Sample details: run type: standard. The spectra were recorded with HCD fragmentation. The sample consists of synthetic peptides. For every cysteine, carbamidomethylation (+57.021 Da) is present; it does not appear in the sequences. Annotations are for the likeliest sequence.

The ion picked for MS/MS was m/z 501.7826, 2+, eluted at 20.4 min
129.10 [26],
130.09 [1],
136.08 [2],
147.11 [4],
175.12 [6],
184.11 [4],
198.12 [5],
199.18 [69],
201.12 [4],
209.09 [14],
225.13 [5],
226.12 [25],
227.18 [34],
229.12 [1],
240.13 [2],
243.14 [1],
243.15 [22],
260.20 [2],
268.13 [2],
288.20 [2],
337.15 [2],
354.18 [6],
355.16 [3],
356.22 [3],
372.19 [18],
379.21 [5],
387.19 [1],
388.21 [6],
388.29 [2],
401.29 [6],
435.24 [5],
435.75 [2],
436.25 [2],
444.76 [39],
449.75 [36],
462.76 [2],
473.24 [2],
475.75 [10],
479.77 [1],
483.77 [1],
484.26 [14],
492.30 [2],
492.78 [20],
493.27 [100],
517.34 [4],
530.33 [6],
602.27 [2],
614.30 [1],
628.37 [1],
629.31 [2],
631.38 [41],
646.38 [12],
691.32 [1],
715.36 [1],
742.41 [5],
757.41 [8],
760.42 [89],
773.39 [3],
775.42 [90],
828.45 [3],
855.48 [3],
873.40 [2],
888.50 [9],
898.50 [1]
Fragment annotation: 175.12 -> y1 | 288.20 -> y2 | 401.29 -> y3 | 530.33 -> y4 | 631.38 -> y5 | 760.42 -> y6 | 444.76 -> y7^2 | 243.15 -> b2 | 372.19 -> b3 | 473.24 -> b4 | 602.27 -> b5 | 715.36 -> b6 | 828.45 -> b7 | 742.41 -> y6-H2O | 436.25 -> y7-NH3^2 | 225.13 -> b2-H2O | 226.12 -> b2-NH3 | 354.18 -> b3-H2O | 355.16 -> b3-NH3 | 492.78 -> parent-H2O^2 | 493.27 -> parent-NH3^2 | 199.18 -> int(LL-CO) | 227.18 -> int(LL) | 243.14 -> int(EL) | 356.22 -> int(ELL)
Ranking:
1) NKETELLR (prob. 0.99)
Modifications: none
Chemical formula: C42H75N13O15
Calculated mass: 1001.5506 Da
Intensity explained: 64%
Order not shown by the fragments: none